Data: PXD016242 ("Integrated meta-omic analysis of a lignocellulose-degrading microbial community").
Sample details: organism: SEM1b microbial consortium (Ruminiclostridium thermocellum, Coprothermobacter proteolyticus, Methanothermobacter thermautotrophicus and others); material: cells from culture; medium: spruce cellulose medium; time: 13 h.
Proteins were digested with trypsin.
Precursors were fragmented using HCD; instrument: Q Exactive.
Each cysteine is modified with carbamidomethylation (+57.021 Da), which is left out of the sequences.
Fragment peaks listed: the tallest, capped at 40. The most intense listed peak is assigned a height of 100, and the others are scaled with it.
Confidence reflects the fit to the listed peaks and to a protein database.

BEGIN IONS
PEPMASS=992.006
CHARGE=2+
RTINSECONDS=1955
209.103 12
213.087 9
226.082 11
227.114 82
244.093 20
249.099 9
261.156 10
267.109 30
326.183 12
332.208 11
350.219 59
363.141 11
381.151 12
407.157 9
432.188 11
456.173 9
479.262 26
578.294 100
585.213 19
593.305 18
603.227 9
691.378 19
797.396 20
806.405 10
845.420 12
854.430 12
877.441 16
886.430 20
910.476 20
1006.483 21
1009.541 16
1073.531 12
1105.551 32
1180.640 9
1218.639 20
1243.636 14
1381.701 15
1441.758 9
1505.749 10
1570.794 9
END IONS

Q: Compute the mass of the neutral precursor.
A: 1981.997 Da, where the mass equals 2 times (m/z − 1.00728).

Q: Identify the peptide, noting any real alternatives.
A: VIHENFGIVEGLM(ox)TTVHA
Confidence in the match: 99%

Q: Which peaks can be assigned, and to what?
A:
mz,ion
227.11,y2
350.22,b3
479.26,b4
910.48,b8
797.40,b7
593.31,b5
1009.54,b9
1243.64,y12
1073.53,y10
381.15,internal-HEN
209.10,y2-H2O
326.18,y3
845.42,y8
363.14,internal-HEN-H2O
332.21,b3-H2O

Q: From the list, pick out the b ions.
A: b3, b4, b5, b7, b8 and b9.

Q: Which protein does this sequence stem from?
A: Glyceraldehyde-3-phosphate dehydrogenase (Cthe_0137, A3DBP9, Acetivibrio thermocellus), residues 162 to 179.

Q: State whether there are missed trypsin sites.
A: No site was missed.